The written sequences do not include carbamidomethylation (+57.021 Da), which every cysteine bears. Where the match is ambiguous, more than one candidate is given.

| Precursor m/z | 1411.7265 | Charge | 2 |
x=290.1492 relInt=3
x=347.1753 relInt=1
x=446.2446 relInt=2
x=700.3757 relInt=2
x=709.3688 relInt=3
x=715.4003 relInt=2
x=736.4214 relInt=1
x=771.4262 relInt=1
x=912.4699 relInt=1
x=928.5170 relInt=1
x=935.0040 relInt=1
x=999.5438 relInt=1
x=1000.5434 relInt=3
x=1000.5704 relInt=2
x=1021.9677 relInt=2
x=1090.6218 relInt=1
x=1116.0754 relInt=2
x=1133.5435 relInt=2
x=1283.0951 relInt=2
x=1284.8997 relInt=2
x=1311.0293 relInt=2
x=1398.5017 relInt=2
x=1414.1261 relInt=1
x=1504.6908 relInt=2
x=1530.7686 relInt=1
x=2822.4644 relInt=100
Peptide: VSGTELLLDAPPVPNSPLYGAGVEVGDR
Confidence in the match: 60%
Alternatives: -
Observed mass: 2821.438 Da
Fragment assignments: y2 at 290.1492; y3 at 347.1753; y4 at 446.2446; y15 at 1530.7686; y18++ at 912.4699; b7 at 700.3757; b9 at 928.5170; b10 at 999.5438

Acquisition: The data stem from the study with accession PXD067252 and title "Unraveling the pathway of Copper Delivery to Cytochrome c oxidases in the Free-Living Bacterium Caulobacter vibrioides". Derived from Caulobacter vibrioides NA1000. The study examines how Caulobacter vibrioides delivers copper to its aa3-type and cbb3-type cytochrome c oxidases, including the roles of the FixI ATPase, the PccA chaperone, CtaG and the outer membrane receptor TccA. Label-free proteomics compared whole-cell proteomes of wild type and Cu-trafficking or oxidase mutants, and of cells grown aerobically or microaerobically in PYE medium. Sample conditions: strain: NA1000; material: whole cells. Digestion of the proteins employed trypsin. Acquired on timsTOF Pro.